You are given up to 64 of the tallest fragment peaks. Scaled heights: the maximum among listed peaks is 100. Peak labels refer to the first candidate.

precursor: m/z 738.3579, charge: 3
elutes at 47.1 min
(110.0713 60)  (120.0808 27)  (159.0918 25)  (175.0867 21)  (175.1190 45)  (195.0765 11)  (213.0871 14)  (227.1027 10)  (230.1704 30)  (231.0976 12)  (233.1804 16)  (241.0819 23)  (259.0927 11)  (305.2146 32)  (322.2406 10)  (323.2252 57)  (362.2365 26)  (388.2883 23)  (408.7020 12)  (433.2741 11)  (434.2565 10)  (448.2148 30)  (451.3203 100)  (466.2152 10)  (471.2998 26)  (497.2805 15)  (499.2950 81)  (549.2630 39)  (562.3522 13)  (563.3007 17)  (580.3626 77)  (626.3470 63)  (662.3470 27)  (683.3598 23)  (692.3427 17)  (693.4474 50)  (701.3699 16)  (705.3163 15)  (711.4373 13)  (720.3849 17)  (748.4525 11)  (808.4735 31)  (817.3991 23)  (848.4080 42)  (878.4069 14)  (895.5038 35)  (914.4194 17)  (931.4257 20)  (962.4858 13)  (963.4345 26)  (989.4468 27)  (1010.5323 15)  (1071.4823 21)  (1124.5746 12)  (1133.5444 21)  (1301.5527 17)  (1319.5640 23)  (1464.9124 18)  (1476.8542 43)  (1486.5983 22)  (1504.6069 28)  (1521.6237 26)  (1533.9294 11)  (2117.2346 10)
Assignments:
- y1 +K[+304.2071], 451.3203
- y2 +E, 580.3626
- y3 +L, 693.4474
- y4 +D, 808.4735
- y5 +S, 895.5038
- y6 +D, 1010.5323
- y7 +N, 1124.5746
- b1 +[+304.2071]-G, 362.2365
- b2 +H, 499.2950
- b3 +W[+15.9949], 701.3699
- b4++ +D, 408.7020
- b5 +D, 931.4257
- b5++, 466.2152
- y2-H2O, 562.3522
- b3-H2O, 683.3598
- b7-H2O, 1071.4823
- a2, 471.2998
- imm(H), 110.0713
- imm(W), 159.0918
- intact tag, 305.2146
Candidate: [+304.2071]-GHW[+15.9949]DDGTNDSDLEK[+304.2071]
Probability correct: 0.90
Alternative assignments: none close
Chemical formula: C81[13C]14H143N21[15N]4O35; Mass error: -0.5 ppm; Backbone bonds with an ion: 12 of 13; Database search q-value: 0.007; Measured neutral mass: 2212.052 Da

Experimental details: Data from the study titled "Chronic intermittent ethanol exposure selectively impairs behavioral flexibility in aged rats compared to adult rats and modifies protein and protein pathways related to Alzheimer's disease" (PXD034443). Organism: Rattus norvegicus. Sample details: material: hippocampus; time: young adult (8 weeks old at start); tmt mix: ethanol gavage and water gavage rats; fraction: 11. Proteins were cut into peptides with trypsin. The instrument used was Q Exactive HF.